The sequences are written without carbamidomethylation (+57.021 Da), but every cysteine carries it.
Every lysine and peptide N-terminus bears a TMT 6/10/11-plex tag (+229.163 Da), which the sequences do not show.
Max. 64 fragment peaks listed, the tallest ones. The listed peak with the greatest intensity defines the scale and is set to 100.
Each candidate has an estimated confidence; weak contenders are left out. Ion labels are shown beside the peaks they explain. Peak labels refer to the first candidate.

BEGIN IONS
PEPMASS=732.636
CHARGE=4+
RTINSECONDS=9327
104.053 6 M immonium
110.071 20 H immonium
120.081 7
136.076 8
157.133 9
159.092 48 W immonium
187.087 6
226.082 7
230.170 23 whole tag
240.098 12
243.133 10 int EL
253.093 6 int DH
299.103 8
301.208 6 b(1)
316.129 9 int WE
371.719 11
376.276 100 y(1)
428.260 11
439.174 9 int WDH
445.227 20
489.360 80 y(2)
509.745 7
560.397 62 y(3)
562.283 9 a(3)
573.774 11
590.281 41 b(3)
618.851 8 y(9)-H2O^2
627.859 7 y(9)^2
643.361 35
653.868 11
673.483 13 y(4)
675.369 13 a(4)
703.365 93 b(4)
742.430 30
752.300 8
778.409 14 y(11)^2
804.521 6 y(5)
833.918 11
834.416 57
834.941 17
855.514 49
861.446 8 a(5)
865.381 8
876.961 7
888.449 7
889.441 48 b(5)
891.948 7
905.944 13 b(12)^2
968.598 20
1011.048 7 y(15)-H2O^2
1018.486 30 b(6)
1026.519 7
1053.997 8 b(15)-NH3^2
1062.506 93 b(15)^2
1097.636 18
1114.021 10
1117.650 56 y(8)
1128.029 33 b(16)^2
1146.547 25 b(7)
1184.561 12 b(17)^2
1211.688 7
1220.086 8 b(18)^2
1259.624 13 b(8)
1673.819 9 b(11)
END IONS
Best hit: ACELWEQILWDHPTDMLALK (0.99)
Chemical formula: C128[13C]8H209N29[15N]2O36S2; Monoisotopic mass: 2926.5127 Da; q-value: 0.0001; Protein match: Tetratricopeptide repeat protein 38 (TTC38, A0ABI8A2Z4); Residues: 101-120

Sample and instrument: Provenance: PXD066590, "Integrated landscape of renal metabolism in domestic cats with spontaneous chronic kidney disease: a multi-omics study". Source species: Felis catus. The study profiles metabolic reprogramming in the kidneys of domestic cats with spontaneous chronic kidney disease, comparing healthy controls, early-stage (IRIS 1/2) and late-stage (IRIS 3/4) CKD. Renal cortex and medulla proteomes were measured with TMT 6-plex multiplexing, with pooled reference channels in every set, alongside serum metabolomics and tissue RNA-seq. Recorded for this sample: material: kidney medulla. For digestion, trypsin was used. These spectra were measured on Orbitrap Fusion Lumos.